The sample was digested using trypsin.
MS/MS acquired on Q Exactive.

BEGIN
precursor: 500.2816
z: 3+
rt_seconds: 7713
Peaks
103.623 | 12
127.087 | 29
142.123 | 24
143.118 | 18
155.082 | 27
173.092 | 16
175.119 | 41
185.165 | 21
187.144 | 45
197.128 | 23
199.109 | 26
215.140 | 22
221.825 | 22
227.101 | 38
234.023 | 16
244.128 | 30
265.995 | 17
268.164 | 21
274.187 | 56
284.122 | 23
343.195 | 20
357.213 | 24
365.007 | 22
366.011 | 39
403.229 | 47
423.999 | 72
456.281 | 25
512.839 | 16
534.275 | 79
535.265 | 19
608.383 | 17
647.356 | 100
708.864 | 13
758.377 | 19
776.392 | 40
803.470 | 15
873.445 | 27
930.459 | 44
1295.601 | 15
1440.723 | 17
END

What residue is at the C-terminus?
Arginine, written R.

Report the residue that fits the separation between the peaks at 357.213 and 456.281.
The residue matching the gap of 99.068 is valine (V), residue mass 99.068.

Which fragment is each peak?
175.12 [y1], 274.19 [y2], 403.23 [y3], 534.28 [y4], 647.36 [y5], 776.39 [y6], 873.45 [y7], 930.46 [y8], 215.14 [b2], 357.21 [b4], 456.28 [b5], 758.38 [y6-H2O], 197.13 [b2-H2O], 268.16 [b3-H2O], 608.38 [b7-H2O], 187.14 [a2], 127.09 [int GP-CO], 155.08 [int GP], 173.09 [int TA], 199.11 [int PE-CO], 227.10 [int PE], 244.13 [int TAA], 284.12 [int GPE], 343.20 [int TAAV]

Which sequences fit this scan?
LTAAVLGPELMEVR
ID confidence: very strong, 99%
Close rivals: n/a

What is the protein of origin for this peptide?
Uncharacterized protein (LtaPh_1612200, A0A640KCQ4, Leishmania tarentolae), residues 204 to 217.

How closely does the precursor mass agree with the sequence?
The calculated m/z comes out at 500.2814, for an error of +0.3 ppm.